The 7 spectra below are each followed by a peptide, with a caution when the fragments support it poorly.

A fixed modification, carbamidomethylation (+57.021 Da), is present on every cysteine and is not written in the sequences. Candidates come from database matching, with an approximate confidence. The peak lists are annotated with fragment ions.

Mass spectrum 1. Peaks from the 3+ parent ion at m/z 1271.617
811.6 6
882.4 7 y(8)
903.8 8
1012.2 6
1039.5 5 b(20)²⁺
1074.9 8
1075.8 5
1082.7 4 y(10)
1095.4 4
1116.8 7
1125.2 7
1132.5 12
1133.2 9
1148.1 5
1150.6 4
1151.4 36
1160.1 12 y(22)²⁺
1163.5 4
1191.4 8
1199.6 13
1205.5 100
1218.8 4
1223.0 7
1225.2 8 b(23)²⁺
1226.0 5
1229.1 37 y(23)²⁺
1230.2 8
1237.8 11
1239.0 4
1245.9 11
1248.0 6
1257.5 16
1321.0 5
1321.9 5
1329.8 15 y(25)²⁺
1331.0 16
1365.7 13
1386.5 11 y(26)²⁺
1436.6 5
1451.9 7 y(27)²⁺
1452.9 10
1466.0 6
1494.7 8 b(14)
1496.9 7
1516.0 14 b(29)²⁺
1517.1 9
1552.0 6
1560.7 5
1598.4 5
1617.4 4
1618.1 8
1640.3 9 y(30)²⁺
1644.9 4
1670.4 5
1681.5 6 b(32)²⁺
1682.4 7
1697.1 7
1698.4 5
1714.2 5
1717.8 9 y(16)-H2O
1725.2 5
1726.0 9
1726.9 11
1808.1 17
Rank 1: TVYGGGCSEMLMAHAVTQLANRTPGKEAVAMESFAK
Chance of being right: 0.99
Alternatives: none
Share of listed intensity explained: 24%; Bond coverage: 12 of 35; Protein match: T-complex protein 1 subunit beta (Cct2, P80314)

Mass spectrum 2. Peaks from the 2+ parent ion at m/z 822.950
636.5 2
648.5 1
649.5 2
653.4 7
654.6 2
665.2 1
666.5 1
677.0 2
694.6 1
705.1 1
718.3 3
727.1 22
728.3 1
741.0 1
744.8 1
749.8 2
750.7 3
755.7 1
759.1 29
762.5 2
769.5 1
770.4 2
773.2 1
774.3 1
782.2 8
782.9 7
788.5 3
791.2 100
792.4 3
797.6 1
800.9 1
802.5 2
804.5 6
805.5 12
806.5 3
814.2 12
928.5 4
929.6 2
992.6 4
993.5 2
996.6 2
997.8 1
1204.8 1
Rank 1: no confident match

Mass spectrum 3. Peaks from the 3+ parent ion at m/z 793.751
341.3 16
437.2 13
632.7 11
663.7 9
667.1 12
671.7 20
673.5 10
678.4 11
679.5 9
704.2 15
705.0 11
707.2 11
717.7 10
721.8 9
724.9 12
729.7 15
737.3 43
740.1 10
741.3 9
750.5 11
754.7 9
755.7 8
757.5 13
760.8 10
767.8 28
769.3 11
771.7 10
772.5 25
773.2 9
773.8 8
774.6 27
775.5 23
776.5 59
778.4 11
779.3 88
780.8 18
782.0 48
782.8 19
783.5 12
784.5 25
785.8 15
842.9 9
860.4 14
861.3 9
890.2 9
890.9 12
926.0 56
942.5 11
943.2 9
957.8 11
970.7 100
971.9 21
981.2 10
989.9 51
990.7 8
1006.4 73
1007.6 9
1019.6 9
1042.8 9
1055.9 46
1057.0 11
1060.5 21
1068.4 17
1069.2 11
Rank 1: unassigned

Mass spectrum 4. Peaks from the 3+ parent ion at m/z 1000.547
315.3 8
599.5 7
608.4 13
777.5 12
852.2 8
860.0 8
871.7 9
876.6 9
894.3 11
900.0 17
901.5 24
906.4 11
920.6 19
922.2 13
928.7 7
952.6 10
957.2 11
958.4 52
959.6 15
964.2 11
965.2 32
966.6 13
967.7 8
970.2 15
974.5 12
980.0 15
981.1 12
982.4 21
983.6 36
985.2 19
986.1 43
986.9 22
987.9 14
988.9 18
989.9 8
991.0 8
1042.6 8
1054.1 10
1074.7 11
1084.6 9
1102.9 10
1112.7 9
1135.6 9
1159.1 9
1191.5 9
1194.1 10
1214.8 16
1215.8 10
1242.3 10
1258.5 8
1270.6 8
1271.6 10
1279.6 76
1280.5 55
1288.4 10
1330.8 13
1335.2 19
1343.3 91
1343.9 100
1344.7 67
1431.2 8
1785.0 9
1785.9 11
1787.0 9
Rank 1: no peptide assigned

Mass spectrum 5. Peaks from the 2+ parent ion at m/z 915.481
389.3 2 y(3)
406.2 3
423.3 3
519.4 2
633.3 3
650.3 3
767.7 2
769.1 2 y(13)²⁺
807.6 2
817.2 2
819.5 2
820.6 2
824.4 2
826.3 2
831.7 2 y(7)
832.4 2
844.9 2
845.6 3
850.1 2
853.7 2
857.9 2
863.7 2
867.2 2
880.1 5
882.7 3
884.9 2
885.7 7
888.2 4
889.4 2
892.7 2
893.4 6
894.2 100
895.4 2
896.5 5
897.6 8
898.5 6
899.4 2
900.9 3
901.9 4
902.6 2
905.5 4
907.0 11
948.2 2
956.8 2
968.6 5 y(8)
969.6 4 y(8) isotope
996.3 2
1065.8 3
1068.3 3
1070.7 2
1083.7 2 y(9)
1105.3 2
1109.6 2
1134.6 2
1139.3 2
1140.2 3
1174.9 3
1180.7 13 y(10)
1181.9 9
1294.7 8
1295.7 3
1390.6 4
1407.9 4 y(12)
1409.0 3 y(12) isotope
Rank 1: (ac)-HLEINPDHSIIETLR picked at isotope +1
Chance of being right: 0.55
Alternatives: (ac)-HLEIN(deam)PDHSIIETLR [0.45]
The 1 Da shift has two readings: isotope or deamidation.
Protein match: Heat shock protein HSP 90-alpha (Hsp90aa1, P07901)

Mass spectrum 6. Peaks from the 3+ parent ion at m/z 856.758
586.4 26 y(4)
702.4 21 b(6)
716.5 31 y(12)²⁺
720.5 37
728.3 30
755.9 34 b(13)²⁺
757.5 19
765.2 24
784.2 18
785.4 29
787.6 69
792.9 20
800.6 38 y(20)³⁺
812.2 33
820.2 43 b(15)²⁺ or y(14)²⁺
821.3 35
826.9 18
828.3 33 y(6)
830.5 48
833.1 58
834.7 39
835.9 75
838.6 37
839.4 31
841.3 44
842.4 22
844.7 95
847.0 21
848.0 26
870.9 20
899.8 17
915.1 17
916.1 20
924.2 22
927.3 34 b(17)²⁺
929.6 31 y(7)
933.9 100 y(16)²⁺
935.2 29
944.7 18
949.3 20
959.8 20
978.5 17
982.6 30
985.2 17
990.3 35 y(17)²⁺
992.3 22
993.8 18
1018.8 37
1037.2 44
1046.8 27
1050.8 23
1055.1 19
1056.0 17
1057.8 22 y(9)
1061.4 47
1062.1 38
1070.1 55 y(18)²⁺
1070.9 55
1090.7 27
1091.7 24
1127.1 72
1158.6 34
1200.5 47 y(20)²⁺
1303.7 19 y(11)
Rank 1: APFLCLPEAHKDMGATLEWQPR picked at isotope +1
Chance of being right: 0.99
Alternatives: none
Share of listed intensity explained: 27%; Bond coverage: 11 of 21; Protein match: Endoglin (Eng, Q63961)

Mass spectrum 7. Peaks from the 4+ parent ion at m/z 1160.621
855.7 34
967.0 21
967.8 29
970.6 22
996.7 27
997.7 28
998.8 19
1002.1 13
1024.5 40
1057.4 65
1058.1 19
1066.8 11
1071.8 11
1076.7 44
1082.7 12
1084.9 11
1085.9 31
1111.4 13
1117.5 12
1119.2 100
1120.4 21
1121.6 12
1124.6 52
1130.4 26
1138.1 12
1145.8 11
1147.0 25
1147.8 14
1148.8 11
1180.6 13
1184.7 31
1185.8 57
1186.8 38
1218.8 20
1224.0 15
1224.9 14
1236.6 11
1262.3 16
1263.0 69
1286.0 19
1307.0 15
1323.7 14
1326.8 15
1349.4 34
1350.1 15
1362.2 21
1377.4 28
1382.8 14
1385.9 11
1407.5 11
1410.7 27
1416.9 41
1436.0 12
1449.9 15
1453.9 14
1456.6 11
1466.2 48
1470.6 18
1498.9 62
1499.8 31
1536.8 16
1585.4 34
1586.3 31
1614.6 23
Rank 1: unassigned

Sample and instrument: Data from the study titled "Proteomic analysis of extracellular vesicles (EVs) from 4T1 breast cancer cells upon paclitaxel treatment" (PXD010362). Sample from Mus musculus. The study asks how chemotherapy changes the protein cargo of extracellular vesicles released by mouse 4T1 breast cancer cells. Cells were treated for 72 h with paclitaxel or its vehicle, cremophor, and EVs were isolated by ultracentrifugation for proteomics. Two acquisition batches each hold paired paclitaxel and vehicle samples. EVs isolated from conditioned EV-depleted medium by sequential ultracentrifugation; 17 µg protein digested in solution, StageTip desalted; nano-RP LC (Ultimate 3000) coupled to LTQ Orbitrap Elite, LC-MS/MS. The data come from LTQ Orbitrap Elite. The fragment scans are low resolution (about ±0.5 m/z).